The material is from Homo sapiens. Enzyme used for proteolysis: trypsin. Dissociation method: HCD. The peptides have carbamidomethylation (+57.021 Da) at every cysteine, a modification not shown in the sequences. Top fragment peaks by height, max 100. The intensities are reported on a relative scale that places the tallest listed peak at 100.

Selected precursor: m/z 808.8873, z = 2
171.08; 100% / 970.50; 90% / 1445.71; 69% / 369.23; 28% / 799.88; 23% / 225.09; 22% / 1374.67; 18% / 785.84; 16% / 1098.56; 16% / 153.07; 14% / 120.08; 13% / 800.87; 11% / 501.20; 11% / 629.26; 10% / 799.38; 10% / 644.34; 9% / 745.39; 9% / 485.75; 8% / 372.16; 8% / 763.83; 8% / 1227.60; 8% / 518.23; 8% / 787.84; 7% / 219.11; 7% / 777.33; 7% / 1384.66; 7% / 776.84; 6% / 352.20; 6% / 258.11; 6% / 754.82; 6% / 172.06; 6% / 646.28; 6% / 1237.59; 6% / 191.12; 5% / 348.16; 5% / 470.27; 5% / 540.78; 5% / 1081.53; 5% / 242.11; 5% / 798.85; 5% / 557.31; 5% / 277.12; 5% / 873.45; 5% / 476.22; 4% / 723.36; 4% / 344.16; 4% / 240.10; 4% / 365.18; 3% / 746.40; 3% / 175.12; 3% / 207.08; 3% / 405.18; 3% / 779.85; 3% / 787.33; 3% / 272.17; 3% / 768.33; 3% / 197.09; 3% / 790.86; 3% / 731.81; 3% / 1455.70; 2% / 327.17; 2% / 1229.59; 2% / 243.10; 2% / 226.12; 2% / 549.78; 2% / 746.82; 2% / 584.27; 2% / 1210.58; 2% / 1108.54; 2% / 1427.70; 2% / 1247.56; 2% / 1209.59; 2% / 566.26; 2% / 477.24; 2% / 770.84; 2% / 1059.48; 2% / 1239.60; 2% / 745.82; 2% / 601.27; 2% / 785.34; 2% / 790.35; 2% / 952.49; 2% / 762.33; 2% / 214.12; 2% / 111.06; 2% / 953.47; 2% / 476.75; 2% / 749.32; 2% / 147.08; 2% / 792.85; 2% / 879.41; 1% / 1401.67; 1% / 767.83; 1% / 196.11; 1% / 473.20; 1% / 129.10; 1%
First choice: (ac)-EAFEQPQTSSTPPR
How sure: fairly confident, 90%
Modifications: acetylation on the N-terminus
Share of listed intensity explained: 60%
Source protein: Dual specificity mitogen-activated protein kinase kinase 6 (MAP2K6, P52564)
Protein's organism: Homo sapiens
What each peak is: Imm-F 120.08, b1 172.06, y1 175.12, AF-CO internal 191.12, AF internal 219.11, b2-H2O 225.09, QP internal 226.12, EQ-H2O internal 240.10, b2 243.10, EQ internal 258.11, y2 272.17, FE internal 277.12, PQT internal 327.17, AFE internal 348.16, y3-NH3 352.20, y3 369.23, b3-H2O 372.16, y4 470.27, AFEQ internal 476.22, y9-H2O++ 476.75, y9-NH3++ 477.24, y9++ 485.75, b4-H2O 501.20, y10-H2O++ 540.78, y10++ 549.78, y5 557.31, b5-H2O 629.26, y6 644.34, y13++ 723.36, y7 745.39, parent-H2O++ 799.88, y8 873.45, y9-H2O 952.49, y9-NH3 953.47, y9 970.50, y10-NH3 1081.53, y10 1098.56, y11-H2O 1209.59, y11-NH3 1210.58, y11 1227.60, y12 1374.67, y13-H2O 1427.70, y13 1445.71